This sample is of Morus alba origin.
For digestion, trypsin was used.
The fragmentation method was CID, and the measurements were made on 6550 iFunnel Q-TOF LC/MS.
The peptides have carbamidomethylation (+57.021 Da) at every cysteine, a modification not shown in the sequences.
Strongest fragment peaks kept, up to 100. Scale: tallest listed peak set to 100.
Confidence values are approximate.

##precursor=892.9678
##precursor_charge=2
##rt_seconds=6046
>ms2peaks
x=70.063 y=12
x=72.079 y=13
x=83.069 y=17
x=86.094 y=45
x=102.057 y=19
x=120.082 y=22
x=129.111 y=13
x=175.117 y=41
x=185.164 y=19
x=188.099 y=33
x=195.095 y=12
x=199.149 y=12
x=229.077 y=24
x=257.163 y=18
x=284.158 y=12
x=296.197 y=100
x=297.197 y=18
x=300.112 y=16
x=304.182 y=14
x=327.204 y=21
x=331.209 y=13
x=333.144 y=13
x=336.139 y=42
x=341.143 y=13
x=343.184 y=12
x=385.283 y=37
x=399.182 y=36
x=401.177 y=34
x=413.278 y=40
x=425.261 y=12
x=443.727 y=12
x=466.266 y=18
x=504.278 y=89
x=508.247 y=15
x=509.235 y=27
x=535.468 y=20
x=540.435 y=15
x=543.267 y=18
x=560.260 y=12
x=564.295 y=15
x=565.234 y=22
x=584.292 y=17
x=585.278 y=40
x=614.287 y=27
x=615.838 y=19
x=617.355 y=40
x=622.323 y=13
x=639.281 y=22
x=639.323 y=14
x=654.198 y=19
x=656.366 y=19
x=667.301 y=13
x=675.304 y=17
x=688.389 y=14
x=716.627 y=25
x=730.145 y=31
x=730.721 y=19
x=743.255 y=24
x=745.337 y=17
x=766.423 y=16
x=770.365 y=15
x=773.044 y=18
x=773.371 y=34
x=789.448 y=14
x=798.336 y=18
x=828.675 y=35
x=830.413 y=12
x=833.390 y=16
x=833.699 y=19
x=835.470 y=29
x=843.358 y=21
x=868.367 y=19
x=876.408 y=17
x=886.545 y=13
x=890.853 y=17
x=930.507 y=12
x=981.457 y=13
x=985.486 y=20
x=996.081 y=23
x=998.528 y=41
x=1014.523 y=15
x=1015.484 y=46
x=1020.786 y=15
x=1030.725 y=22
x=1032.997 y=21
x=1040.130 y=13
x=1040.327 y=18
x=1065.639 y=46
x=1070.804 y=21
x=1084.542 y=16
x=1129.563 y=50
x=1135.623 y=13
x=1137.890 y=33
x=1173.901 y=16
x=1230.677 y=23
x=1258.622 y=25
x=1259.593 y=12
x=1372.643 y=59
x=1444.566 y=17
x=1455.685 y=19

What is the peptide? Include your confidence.
LSLVNEMYFAITLDR
Confidence: 99%
Runners-up: none

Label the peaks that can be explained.
Imm-V at 72.079, Imm-L/I at 86.094, Imm-F at 120.082, y1 at 175.117, b3-H2O at 296.197, LVN internal at 327.204, a4 at 385.283, b4 at 413.278, y4 at 504.278, y5 at 617.355, b6-NH3 at 639.323, b6 at 656.366, y6 at 688.389, b7-NH3 at 770.365, y7 at 835.470, y8 at 998.528, y9 at 1129.563, y10 at 1258.622, y11 at 1372.643

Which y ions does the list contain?
y1, y4, y5, y6, y7, y8, y9, y10 and y11.

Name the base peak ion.
It is b3-H2O at m/z 296.197: the first 3 residues (LSL), charge 1+ after loss of water.

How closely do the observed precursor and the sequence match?
The expected m/z is 892.9662, making the error +1.8 ppm.

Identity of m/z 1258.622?
For m/z 1258.622, the assignment is y10: the last 10 residues (EMYFAITLDR), charge 1+.